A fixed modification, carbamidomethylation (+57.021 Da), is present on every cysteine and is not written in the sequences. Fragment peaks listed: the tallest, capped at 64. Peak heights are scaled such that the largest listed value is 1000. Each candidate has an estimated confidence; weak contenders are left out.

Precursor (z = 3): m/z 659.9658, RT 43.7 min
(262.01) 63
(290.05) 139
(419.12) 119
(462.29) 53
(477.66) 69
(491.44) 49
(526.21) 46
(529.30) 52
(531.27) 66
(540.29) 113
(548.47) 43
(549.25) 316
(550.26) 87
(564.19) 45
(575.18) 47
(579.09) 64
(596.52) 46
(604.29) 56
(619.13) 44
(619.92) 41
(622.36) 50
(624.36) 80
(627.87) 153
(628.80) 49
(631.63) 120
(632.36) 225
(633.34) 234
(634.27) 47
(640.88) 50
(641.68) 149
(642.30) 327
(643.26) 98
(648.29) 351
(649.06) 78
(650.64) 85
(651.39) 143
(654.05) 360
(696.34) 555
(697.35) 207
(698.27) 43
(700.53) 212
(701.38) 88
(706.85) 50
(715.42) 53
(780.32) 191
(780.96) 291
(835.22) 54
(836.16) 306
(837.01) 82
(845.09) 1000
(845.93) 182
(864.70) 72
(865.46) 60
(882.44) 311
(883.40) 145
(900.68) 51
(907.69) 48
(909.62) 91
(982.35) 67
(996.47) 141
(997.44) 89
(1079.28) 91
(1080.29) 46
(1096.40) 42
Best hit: CEECGKAFNWFSTLTK, 0.99
Chemical formula: C87H128N22O27S2
Calculated mass: 1976.8761 Da
Precursor error: -0.3 ppm
Order not fixed by the main ion series: G5-A7, T13-K16
Peak labels: 845.09 is y14^2+; 696.34 is y6; 654.05 is precursor-18^3+; 549.25 is y5; 882.44 is y7; 700.53 is y12^2+; 697.35 is y6 isotope; 780.32 is y13^2+; 641.68 is b10^2+; 883.40 is y7 isotope; 996.47 is y8; 290.05 is b2; 419.12 is b3; 909.62 is y15^2+; 997.44 is y8 isotope; 550.26 is y5 isotope; 982.35 is b8; 531.27 is y5-18; 579.09 is b4; 262.01 is a2; 835.22 is b7; 462.29 is y4; 715.42 is b11^2+; 1096.40 is b9

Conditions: Synthetic tryptic peptide pools, 1 h LC gradient, Orbitrap Fusion Lumos, DDA with HCD, ion trap CID, ETD fragmentation methods. Frag. method: CID. MS2 resolution: low (0.5 m/z tolerance). The peptides are synthetic standards.